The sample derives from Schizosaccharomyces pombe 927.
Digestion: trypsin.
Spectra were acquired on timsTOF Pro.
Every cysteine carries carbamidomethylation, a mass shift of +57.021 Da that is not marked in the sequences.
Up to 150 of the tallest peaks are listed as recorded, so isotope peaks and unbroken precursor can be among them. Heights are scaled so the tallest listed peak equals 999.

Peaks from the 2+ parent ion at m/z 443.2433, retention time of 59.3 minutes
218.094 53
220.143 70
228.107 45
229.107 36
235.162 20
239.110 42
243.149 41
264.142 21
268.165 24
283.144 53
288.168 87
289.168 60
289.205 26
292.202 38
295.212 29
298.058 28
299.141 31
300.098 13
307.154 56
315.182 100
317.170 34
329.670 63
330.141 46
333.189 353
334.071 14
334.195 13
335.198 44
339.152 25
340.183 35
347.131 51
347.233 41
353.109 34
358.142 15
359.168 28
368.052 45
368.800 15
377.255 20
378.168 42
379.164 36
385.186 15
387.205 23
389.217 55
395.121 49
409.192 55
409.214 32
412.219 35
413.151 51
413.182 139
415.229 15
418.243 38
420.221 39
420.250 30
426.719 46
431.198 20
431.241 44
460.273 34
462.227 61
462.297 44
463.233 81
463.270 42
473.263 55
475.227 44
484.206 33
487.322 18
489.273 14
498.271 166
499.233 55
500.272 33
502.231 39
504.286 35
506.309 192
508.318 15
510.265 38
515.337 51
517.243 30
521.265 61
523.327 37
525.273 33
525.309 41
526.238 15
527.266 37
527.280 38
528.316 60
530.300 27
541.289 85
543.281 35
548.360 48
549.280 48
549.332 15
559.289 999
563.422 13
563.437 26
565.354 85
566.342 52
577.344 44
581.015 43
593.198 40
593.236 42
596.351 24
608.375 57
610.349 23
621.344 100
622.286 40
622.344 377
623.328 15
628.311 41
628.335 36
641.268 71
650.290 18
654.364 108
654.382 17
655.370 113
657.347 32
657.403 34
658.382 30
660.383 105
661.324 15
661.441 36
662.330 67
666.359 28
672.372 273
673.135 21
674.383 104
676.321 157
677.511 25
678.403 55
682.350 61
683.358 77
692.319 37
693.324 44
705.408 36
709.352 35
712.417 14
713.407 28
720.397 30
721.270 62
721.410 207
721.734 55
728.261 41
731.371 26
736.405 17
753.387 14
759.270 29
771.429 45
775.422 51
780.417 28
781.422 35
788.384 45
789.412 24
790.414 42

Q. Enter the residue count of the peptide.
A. 7 residues.

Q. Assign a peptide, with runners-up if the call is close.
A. NVLPEWK 98%

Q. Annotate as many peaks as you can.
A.
mz,ion
333.189,y2
334.195,y2 M+1
340.183,int. LPE
462.227,y3
559.289,y4
654.364,y5-H2O
672.372,y5
771.429,y6

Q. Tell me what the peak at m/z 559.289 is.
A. What appears at m/z 559.289 is y4, namely the last 4 residues (PEWK), charge 1+.